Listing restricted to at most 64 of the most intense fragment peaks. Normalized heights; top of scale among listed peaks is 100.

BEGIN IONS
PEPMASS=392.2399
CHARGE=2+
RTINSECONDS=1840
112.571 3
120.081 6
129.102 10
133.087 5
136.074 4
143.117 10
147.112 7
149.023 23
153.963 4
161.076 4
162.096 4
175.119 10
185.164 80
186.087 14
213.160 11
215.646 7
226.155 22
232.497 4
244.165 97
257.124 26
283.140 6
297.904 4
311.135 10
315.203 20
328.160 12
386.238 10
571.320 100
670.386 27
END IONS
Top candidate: LVGQAAPK (confidence 0.99)
Modified residues: none; Chemical formula: C35H62N10O10; Intensity explained: 81%; Cleavages seen: 6 of 7; Protein's organism: Arabidopsis thaliana; Measured neutral mass: 782.465 Da
Interpreted peaks: 129.102: y1-H2O, 147.112: y1, 185.164: a2, 186.087: GQ internal, 213.160: b2, 226.155: y2-H2O, 244.165: y2, 257.124: GQA internal, 315.203: y3, 328.160: GQAA internal, 386.238: y4, 571.320: y6, 670.386: y7

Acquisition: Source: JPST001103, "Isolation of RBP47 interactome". organism=Arabidopsis thaliana. Sample details: material: leaf; extract: anti-GFP immunoprecipitate, on-bead tryptic digest. Protease used: trypsin. The peptides were measured on LTQ Orbitrap.